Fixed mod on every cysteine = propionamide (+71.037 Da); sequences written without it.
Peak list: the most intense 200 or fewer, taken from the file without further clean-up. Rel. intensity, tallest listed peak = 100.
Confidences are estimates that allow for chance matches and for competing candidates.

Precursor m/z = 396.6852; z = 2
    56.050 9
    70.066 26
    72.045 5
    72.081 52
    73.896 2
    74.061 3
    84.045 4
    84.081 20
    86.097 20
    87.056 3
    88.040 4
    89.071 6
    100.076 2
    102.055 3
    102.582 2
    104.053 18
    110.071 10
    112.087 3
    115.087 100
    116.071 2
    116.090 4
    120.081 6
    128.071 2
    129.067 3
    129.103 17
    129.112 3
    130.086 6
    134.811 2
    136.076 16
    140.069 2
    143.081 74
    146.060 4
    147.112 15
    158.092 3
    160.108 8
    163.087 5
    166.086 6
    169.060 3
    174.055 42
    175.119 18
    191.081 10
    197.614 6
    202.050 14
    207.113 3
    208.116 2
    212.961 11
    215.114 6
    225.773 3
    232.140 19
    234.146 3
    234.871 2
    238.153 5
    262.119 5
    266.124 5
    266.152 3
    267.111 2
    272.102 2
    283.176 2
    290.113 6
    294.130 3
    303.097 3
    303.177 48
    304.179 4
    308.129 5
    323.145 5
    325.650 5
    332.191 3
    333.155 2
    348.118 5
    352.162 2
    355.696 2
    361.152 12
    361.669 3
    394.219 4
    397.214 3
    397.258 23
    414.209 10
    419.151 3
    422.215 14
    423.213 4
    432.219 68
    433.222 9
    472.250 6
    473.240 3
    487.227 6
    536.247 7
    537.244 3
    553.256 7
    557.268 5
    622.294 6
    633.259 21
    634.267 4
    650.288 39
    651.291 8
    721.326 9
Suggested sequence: AAW(diox)EAGR
P(correct): 90%
Formula: C33H49N11O12
Calculated mass: 791.3562 Da
Precursor error: -0.5 ppm
Explained intensity: 49%
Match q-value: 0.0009
Source protein: Acetyl-CoA acetyltransferase, mitochondrial (ACAT1, Q29RZ0)
Taxon: Bos taurus
Precursor neutral mass: 791.356 Da
Order not shown by the fragments: none
Peak assignments: 84.045 E-H2O immonium, 102.055 E immonium, 112.087 R-NH3 immonium, 115.087 a2, 116.090 a2 M+1, 129.067 int AG, 129.112 R immonium, 143.081 b2, 158.092 y1-NH3, 175.119 y1, 215.114 y2-NH3, 232.140 y2, 262.119 int AW(diox)-CO, 290.113 int AW(diox), 303.177 y3, 304.179 y3 M+1, 325.650 y5²⁺, 333.155 a3, 348.118 int W(diox)E, 352.162 y6-H2O²⁺, 361.152 b3, 414.209 y4-H2O, 432.219 y4, 433.222 y4 M+1, 633.259 y5-NH3, 634.267 y5-NH3 M+1, 650.288 y5, 651.291 y5 M+1, 721.326 y6

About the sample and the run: Source organism: Bos taurus. Conditions of this sample: strain: German Holstein; material: kidney cortex and medulla; medium: total mixed ration, 15% crude protein. Digest: trypsin. Mass spectrometer used: Q Exactive HF.